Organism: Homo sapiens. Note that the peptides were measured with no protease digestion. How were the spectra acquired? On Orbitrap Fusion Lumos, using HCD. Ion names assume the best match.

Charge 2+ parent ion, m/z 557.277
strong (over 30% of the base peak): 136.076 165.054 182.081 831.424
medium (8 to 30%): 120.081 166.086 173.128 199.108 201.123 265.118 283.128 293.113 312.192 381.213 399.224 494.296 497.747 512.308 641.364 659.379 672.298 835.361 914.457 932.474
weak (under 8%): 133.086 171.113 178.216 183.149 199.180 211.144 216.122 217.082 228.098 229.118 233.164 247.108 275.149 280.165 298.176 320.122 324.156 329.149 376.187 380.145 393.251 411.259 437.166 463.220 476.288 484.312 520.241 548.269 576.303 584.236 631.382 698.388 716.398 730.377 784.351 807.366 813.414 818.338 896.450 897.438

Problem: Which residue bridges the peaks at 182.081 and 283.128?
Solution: The residue mass of threonine (T) is 101.048, which matches the gap of 101.047.

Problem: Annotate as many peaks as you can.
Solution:
mz,ion
182.081,y1
136.076,immonium Y
831.424,b8
120.081,immonium F
283.128,y2
494.296,b5-H2O
512.308,b5
381.213,b4-H2O
399.224,b4
173.128,LS-CO internal
659.379,b6
914.457,b9-H2O
199.108,b2
932.474,b9
312.192,b3
641.364,b6-H2O
201.123,LS internal
265.118,y2-H2O
320.122,FGD internal
437.166,y4-H2O
171.113,a2
584.236,y5-H2O
380.145,y3-H2O
784.351,y7-H2O
548.269,parent-H2O 2+
484.312,a5
183.149,PL-CO internal
813.414,b8-H2O
211.144,PL internal
298.176,PLS internal
631.382,a6
698.388,b7-H2O
897.438,y8-H2O
411.259,PLSL internal
280.165,PLS-H2O internal
716.398,b7
217.082,DT internal

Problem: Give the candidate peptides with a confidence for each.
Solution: TPLSLFGDTY [confident]

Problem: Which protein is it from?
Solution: 3-hydroxyanthranilate 3,4-dioxygenase (HAAO, P46952), residues 198 to 207.

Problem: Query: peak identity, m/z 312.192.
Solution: m/z 312.192 represents b3, namely the first 3 residues (TPL), charge 1+.

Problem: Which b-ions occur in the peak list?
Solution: b2, b3, b4, b5, b6, b7, b8 and b9.

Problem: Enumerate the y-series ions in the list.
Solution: y1 and y2.